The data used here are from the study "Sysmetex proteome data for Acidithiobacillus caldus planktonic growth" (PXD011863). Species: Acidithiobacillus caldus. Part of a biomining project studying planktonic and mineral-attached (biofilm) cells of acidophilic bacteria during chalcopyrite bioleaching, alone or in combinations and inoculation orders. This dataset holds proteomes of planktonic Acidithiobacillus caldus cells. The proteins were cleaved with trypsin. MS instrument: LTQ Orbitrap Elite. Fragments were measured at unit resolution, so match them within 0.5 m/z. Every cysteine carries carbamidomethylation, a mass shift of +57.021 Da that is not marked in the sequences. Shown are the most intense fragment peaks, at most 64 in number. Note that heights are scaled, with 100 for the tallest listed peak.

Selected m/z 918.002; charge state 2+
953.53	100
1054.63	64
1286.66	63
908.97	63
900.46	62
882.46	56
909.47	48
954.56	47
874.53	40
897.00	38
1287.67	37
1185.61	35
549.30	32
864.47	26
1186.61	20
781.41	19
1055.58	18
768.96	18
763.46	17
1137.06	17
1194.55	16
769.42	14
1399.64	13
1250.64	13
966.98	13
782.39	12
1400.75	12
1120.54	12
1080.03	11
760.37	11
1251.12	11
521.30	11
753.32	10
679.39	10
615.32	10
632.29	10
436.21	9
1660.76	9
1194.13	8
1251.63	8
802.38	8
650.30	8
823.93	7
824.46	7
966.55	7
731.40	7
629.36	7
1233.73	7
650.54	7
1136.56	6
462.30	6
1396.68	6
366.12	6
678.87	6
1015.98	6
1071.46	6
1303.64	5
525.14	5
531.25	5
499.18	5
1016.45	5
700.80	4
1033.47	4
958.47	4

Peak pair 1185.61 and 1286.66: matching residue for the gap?
Observed difference: 101.05. Matching residue: threonine (T). Residue mass: 101.05.

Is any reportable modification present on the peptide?
No, none to report.

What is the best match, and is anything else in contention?
#1 LGQHLTMTPQLQQAIR | 99%

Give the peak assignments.
ion	m/z
b4	436.21
a5	521.30
b5-H2O	531.25
b5	549.30
y5	615.32
b6-H2O	632.29
b6	650.30
a7	753.32
b7-H2O	763.46
y13²⁺	768.96
b7	781.41
b7 13C	782.39
y14-H2O²⁺	823.93
b8-H2O	864.47
b8	882.46
precursor-H2O²⁺	908.97
y8	953.53
y8 13C	954.56
y9	1054.63
y9 13C	1055.58
y10	1185.61
y10 13C	1186.61
y11	1286.66
y11 13C	1287.67
y12	1399.64
y12 13C	1400.75
b15	1660.76

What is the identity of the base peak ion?
mz=953.53; ion=y8; description=the last 8 residues (PQLQQAIR), charge 1+

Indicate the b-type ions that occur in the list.
b4, b5, b6, b7, b8 and b15.